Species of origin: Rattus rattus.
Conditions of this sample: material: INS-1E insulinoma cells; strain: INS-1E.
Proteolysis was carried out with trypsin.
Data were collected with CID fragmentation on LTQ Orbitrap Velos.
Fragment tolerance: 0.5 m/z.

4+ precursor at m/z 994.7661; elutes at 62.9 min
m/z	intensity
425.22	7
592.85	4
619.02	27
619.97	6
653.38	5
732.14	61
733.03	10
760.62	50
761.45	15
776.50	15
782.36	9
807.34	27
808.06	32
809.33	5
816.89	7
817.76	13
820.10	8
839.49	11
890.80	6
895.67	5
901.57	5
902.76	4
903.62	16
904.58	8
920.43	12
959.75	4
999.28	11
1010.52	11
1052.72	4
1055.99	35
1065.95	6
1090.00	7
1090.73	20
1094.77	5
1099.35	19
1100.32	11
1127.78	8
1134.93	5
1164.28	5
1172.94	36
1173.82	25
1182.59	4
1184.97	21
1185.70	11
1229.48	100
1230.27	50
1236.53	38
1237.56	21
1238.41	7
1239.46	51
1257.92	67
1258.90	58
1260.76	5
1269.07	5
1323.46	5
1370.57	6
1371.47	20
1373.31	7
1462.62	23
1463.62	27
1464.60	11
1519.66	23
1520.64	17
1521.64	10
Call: [+304.2054]-IQDEIPALSVSRPQTGLSFLGPEPEDLEDLYSR
Confidence: 99%
Theoretical neutral mass: 3975.0420 Da; Explained intensity: 53%; Backbone bonds with an ion: 14 of 32
Labelled peaks:
425.22	7	y3
592.85	4	b8²⁺
619.02	27	y10²⁺
619.97	6	?
653.38	5	y5
732.14	61	y12²⁺
733.03	10	?
760.62	50	y13²⁺
761.45	15	?
776.50	15	?
782.36	9	y6
807.34	27	b12²⁺
808.06	32	?
809.33	5	?
816.89	7	y14²⁺
817.76	13	?
820.10	8	?
839.49	11	?
890.80	6	?
895.67	5	?
901.57	5	?
902.76	4	?
903.62	16	b5
904.58	8	b5 iso1
920.43	12	?
959.75	4	?
999.28	11	b16²⁺
1010.52	11	y8
1052.72	4	?
1055.99	35	b17²⁺
1065.95	6	?
1090.00	7	?
1090.73	20	?
1094.77	5	?
1099.35	19	b18²⁺
1100.32	11	?
1127.78	8	?
1134.93	5	?
1164.28	5	?
1172.94	36	b19²⁺
1173.82	25	?
1182.59	4	?
1184.97	21	?
1185.70	11	?
1229.48	100	b20²⁺
1230.27	50	?
1236.53	38	y10
1237.56	21	y10 iso1
1238.41	7	?
1239.46	51	?
1257.92	67	b21²⁺
1258.90	58	?
1260.76	5	?
1269.07	5	?
1323.46	5	?
1370.57	6	?
1371.47	20	?
1373.31	7	?
1462.62	23	y12
1463.62	27	?
1464.60	11	?
1519.66	23	y13
1520.64	17	y13 iso1
1521.64	10	?